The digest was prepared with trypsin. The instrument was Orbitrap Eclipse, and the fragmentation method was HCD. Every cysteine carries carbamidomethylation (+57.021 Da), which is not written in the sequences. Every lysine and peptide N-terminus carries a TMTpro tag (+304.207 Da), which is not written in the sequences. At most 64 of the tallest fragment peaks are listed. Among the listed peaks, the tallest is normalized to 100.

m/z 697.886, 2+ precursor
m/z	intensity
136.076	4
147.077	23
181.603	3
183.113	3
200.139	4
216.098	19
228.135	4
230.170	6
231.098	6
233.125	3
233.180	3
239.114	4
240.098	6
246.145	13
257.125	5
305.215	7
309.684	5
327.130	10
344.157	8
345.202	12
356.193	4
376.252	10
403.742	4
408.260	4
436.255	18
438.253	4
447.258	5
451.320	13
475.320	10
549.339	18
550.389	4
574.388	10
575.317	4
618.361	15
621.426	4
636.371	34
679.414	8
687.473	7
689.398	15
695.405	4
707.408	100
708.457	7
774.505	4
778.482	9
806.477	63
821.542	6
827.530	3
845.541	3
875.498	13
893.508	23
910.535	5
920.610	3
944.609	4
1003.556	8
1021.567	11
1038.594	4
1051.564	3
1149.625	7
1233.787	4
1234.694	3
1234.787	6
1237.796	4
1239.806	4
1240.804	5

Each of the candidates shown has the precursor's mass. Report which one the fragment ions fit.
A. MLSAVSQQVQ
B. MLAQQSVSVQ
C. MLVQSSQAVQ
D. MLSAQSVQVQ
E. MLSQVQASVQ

Option A, MLSAVSQQVQ.

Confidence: high
Identified fragments:
ion	m/z
b4	707.408
b5	806.477
b3	636.371
b6	893.508
y1	147.077
SQ internal	216.098
b1	436.255
b2	549.339
b4-18	689.398
b3-18	618.361
y2	246.145
b6-18	875.498
b7	1021.567
a5	778.482
SQQ internal	344.157
a4	679.414
b7-18	1003.556
whole tag	305.215
b8	1149.625
QQ internal	257.125
y3-18	356.193
a1	408.260
y2-18	228.135